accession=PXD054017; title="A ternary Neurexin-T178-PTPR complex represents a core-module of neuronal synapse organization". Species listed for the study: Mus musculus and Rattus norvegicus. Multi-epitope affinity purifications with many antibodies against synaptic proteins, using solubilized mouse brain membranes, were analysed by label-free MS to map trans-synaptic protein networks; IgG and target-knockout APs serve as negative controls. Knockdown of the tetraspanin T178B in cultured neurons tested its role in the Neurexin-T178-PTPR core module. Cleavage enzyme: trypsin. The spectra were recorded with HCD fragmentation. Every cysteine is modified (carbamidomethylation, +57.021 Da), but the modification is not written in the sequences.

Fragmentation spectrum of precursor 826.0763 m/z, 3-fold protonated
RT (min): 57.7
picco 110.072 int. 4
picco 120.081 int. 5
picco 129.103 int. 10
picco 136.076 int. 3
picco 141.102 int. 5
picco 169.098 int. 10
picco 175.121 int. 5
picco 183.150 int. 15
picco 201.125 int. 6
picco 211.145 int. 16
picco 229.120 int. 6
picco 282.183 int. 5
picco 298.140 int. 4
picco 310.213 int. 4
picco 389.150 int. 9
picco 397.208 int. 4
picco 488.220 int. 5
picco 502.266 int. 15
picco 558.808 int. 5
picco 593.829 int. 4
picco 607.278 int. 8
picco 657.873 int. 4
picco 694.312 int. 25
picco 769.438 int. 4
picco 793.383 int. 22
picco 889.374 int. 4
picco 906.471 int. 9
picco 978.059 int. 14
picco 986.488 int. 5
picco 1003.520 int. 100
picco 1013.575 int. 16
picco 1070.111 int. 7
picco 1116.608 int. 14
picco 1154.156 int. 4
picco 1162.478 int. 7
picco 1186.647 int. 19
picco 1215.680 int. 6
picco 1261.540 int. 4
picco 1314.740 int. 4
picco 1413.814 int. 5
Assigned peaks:
y1	175.121
internal-LP-CO	183.150
a2	201.125
internal-LP	211.145
b2	229.120
internal-VLP	310.213
b3	389.150
b4	488.220
y10++	502.266
y11++	558.808
y6	607.278
y13++	657.873
y7	694.312
y8	793.383
b9	889.374
y9	906.471
y10-NH3	986.488
y10	1003.520
y11	1116.608
b12	1162.478
y12	1215.680
b13	1261.540
y13	1314.740
Putative peptide: VECVGSEGASEGVVLPLVSSNSGSR
Est. probability: 99%
Competing matches: none
Mods: only the fixed ones
Precursor error: +6.4 ppm
Explained intensity: 71%
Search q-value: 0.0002
Protein: Intercellular adhesion molecule 5 (Icam5, D4A435)
Protein positions: 605-629
Taxon: Rattus norvegicus
Stretches of unproven order: V1-E2, G5-A9, S10-G12, S20-S24